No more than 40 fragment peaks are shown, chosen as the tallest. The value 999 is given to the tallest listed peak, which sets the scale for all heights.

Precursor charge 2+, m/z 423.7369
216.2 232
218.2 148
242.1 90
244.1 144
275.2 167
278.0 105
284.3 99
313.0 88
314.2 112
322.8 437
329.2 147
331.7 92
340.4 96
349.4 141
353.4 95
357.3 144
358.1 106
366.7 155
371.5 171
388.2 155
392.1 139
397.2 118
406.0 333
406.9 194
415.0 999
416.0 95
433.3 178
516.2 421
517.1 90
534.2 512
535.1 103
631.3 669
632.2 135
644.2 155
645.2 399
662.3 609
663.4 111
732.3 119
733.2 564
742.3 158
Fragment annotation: 216.2 [b2] | 275.2 [y2] | 313.0 [b3-H2O] | 314.2 [b3-NH3] | 366.7 [y7++] | 388.2 [y3 or b4] | 415.0 [parent-H2O++] | 516.2 [y5] | 517.1 [y5 isotope] | 631.3 [y6] | 632.2 [y6 isotope] | 732.3 [y7]
Candidates:
1. NTDGALKK	probable
Modifications: none; Calculated monoisotopic mass: 845.4607 Da; Precursor mass error: -1.7 ppm; Matched intensity: 37%; Bond coverage: 4 of 7; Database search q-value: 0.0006; Source protein: Putative uncharacterized protein YvcB (yvcB, O06966); Position in protein: 329-336; Species: Bacillus subtilis; Precursor neutral mass: 845.459 Da; Order not shown by the fragments: G4-L6

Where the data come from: Derived from Bacillus subtilis subsp. subtilis NCIB 3610 = ATCC 6051 = DSM 10. Experimental condition: strain: NCIB 3610; material: pellicle biofilm cells; time: 32 h. Digestion protease: trypsin. Fragmented by HCD. Fragment masses are of low resolution, good to about 0.5 m/z.